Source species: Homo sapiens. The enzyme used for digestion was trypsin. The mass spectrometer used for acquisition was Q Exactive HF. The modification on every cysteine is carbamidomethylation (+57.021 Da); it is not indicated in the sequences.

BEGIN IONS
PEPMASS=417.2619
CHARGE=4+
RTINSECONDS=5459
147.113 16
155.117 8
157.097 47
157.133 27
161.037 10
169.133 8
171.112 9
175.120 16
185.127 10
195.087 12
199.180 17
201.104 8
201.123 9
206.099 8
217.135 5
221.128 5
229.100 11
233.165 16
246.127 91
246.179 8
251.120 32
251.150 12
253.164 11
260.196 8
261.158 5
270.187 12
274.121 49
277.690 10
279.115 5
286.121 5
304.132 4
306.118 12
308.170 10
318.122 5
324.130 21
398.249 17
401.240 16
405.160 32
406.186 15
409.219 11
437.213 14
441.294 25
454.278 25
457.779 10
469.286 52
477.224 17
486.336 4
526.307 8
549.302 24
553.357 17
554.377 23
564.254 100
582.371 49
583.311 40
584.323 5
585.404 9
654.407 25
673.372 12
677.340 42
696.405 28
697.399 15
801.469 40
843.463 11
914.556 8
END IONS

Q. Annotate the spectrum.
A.
y1 147.113
y4+++ 185.127
b2-NH3 253.164
b2 270.187
b3 398.249
y6++ 401.240
a4 441.294
y7++ 457.779
b4 469.286
y4 553.357
a5 554.377
b5 582.371
y5 654.407
y6 801.469
y7 914.556

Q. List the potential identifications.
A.
1. IRQALVAIFTHLRK (prob. 0.99)

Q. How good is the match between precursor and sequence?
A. The expected m/z is 417.2623, making the error -1.0 ppm.

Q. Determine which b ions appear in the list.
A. b2, b3, b4 and b5.

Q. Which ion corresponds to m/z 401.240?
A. The identity of the m/z 401.240 peak is y6++: the last 6 residues (FTHLRK), charge 2+.